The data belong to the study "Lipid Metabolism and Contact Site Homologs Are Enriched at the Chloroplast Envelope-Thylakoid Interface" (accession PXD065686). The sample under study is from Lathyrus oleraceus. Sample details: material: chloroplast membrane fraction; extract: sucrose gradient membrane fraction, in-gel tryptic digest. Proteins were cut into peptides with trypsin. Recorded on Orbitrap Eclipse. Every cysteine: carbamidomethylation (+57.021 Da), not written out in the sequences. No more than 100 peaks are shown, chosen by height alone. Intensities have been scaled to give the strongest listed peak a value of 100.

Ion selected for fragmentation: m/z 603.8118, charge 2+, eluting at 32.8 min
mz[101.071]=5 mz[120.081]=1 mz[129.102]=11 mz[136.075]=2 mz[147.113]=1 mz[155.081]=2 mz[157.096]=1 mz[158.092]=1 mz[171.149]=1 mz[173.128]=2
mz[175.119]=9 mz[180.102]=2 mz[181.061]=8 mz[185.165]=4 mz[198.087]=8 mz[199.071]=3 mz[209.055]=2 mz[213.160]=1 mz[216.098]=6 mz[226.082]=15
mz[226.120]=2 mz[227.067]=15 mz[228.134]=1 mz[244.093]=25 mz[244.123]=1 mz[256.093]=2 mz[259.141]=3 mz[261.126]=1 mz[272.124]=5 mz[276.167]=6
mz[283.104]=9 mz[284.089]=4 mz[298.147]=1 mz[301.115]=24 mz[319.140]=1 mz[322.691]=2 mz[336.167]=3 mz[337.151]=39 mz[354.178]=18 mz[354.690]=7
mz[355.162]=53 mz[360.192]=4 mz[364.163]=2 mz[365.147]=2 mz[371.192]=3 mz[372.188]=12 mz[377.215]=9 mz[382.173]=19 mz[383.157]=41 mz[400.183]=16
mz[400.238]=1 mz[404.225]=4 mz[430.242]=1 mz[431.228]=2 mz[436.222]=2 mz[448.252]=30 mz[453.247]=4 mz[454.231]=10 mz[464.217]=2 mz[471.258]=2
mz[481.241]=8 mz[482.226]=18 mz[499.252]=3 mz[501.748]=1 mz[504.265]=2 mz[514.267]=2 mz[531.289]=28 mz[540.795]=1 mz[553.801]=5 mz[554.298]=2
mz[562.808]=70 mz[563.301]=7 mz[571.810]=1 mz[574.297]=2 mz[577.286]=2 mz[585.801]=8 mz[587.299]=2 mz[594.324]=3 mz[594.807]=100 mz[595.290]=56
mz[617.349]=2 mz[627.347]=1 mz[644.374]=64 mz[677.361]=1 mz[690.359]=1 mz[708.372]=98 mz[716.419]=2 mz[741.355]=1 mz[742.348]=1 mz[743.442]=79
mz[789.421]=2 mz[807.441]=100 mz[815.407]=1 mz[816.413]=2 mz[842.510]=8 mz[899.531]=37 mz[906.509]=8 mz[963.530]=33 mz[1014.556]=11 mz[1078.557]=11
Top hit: QDGVVLM[+15.9949]ATTR
Assignment confidence: 0.99
Runners-up: n/a
Elemental formula: C49H87N15O18S
Mass error: +1.3 ppm
Protein match: Inactive ATP-dependent zinc metalloprotease FTSHI 5 (KIW84_063900, A0A9D4WB26)
Residues: 825-835
Precursor neutral mass: 1205.609 Da
Marked peaks: 594.807 precursor-H2O^2+, 807.441 y7, 708.372 y6, 743.442 y7-CH4SO, 644.374 y6-CH4SO, 595.290 y5, 383.157 b4-NH3, 899.531 y9-CH4SO, 963.530 y9, 448.252 y4, 531.289 y5-CH4SO, 244.093 b2, 301.115 b3, 382.173 b4-H2O, 482.226 b5-NH3, 400.183 b4, 227.067 b2-NH3, 226.082 b2-H2O, 372.188 a4, 1014.556 y10-CH4SO, 129.102 int(GV-CO), 1078.557 y10, 377.215 y3, 283.104 b3-H2O, 175.119 y1, 842.510 y8-CH4SO, 481.241 b5-H2O, 906.509 y8, 354.690 y6^2+, 216.098 a2, 276.167 y2, 101.071 a1, 272.124 int(DGV), 185.165 int(VL-CO), 284.089 b3-NH3, 404.225 y7^2+, 360.192 y3-NH3, 259.141 y2-NH3, 594.324 b6-H2O, 371.192 int(DGVV), 499.252 b5, 471.258 a5, 322.691 y6-CH4SO^2+, 431.228 y4-NH3, 213.160 int(VL), 298.147 y5^2+, 158.092 y1-NH3, 742.348 b7-NH3, 741.355 b7-H2O, 690.359 y6-H2O, 261.126 int(LM[+15.9949]), 430.242 y4-H2O, 571.810 precursor-CH4SO^2+, 157.096 int(GV)